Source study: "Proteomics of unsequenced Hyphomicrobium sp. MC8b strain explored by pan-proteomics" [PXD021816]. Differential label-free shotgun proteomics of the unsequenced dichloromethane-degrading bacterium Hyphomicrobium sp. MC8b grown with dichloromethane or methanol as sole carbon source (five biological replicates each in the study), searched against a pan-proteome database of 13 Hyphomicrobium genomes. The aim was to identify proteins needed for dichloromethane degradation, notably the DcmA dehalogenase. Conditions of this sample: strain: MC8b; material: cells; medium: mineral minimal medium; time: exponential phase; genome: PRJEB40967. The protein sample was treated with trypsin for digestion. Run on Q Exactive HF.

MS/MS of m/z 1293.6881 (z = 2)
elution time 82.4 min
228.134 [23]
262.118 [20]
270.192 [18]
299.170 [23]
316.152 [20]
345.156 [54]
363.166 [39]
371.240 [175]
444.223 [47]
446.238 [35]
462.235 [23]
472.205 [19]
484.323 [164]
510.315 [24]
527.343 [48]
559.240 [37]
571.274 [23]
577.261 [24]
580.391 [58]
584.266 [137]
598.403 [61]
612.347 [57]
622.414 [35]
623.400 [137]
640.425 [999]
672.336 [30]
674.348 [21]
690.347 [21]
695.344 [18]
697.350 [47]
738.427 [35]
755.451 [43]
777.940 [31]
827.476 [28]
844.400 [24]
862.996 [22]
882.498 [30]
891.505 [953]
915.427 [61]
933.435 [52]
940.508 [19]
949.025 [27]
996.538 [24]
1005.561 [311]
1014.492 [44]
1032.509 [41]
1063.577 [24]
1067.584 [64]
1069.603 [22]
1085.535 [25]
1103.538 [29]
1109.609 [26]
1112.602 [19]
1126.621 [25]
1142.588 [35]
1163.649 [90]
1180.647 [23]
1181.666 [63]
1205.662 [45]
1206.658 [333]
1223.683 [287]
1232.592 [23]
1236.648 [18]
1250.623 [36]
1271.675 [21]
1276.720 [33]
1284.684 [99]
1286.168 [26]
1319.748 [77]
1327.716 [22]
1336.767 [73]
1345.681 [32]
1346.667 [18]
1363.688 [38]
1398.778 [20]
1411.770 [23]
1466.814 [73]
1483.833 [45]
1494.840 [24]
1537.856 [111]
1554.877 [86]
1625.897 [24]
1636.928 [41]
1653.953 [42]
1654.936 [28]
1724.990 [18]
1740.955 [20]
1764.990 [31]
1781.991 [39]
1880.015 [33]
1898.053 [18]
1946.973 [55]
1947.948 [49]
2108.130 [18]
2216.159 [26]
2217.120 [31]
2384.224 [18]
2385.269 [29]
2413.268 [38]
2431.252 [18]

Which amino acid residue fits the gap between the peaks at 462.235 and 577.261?
Between the peaks lies a gap of 115.026, matching aspartate (D), for which the residue mass is 115.027.

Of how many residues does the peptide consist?
Its length is 25 residues.

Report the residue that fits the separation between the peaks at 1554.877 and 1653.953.
Delta = 99.076; match: valine (V) (residue mass 99.068).

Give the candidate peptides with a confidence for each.
GGFTVDLDGAVAFLPGSQVDIRPVR, high, 99%

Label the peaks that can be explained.
internal QV at 228.134, b_3 at 262.118, internal IR at 270.192, internal GAVA at 299.170, internal TVD at 316.152, b_4-H2O at 345.156, b_4 at 363.166, y_3 at 371.240, b_5-H2O at 444.223, b_5 at 462.235, y_4-NH3 at 510.315, y_4 at 527.343, b_6 at 577.261, internal PGSQVD at 584.266, y_5-NH3 at 623.400, y_5 at 640.425, b_7-H2O at 672.336, b_7 at 690.347, y_6-NH3 at 738.427, y_6 at 755.451, y_14++ at 777.940, y_15++ at 827.476, y_16++ at 862.996, y_17-H2O++ at 882.498, y_17++ at 891.505, b_10-H2O at 915.427, b_10 at 933.435, y_18-NH3++ at 940.508, y_18++ at 949.025, y_19++ at 1005.561, b_11-H2O at 1014.492, b_11 at 1032.509, y_9 at 1069.603, b_12-H2O at 1085.535, b_12 at 1103.538, y_10-NH3 at 1109.609, y_21++ at 1112.602, y_10 at 1126.621, y_11-H2O at 1205.662, y_11-NH3 at 1206.658, y_11 at 1223.683, b_13-H2O at 1232.592, b_13 at 1250.623, parent-H2O++ at 1284.684, y_12-NH3 at 1319.748, y_12 at 1336.767, b_14-H2O at 1345.681, b_14 at 1363.688, y_13-NH3 at 1466.814, y_13 at 1483.833, y_14-NH3 at 1537.856, y_14 at 1554.877, y_15-NH3 at 1636.928, y_15 at 1653.953, y_16 at 1724.990, y_17-NH3 at 1764.990, y_17 at 1781.991, y_18-NH3 at 1880.015, b_20 at 1946.973, y_20-NH3 at 2108.130, b_22 at 2216.159

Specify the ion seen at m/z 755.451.
The annotation at m/z 755.451 is y_6, which stands for the last 6 residues (DIRPVR), charge 1+.

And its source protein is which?
30S ribosomal protein S1 (SAMN04488557_0384, A0A1I7MV01, Hyphomicrobium facile), residues 130 to 154; number of other genes with the same peptide: 1.

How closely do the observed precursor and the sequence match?
The calculated value is m/z 1293.6874, and the resulting error is +0.6 ppm.

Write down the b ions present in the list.
b3, b4, b5, b6, b7, b10, b11, b12, b13, b14, b20 and b22.